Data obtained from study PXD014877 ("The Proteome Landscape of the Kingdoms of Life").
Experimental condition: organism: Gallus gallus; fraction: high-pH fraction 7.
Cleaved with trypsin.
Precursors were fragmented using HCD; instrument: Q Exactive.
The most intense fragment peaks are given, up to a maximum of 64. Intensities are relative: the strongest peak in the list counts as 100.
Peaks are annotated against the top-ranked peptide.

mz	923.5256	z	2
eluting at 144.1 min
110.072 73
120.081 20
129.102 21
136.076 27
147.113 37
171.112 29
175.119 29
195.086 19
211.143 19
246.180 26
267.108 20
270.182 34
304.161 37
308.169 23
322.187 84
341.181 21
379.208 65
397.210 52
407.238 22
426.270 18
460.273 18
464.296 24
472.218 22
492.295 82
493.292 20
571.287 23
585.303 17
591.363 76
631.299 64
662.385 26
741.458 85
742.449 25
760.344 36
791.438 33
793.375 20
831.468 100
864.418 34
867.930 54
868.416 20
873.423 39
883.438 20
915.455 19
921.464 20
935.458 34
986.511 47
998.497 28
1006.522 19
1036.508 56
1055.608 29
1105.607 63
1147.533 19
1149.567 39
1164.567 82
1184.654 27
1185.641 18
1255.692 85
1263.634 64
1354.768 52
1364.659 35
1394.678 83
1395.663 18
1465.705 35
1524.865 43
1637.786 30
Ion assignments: immonium H 110.072 | y1-H2O 129.102 | y1 147.113 | int(GL) 171.112 | int(HG) 195.086 | y2 246.180 | int(GLV) 270.182 | b3 322.187 | b4 379.208 | int(PLAD) 397.210 | int(HGLV) 407.238 | y4 460.273 | a5 464.296 | b5 492.295 | b6 591.363 | b7 662.385 | y7 741.458 | b8 791.438 | y16^2+ 831.468 | b10 1006.522 | y10 1055.608 | b11 1105.607 | y11 1184.654 | b12-NH3 1185.641 | y12 1255.692 | y13 1354.768 | y15 1524.865
Best hit: AIHGLVAETNVPLADVVK (confidence 99%)
Formula: C83H140N22O25 | Calculated mass: 1845.0360 Da | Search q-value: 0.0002 | From protein: Xylulose kinase (XYLB, A0A8V1A9R9) | Protein positions: 473-490 | Protein's organism: Gallus gallus | Order taken from the database: A1-I2, T9-N10, P12-A14, D15-V16
Probably co-isolated: LPGSVMVQTAAFVQDER, charge 2, m/z 924.48; its peaks: y1 175.119 | b2 211.143 | y2 304.161 | b6 585.303 | y7 864.418 | y8 935.458 | y9 1036.508 | y10 1164.567 | y11 1263.634 | y12 1394.678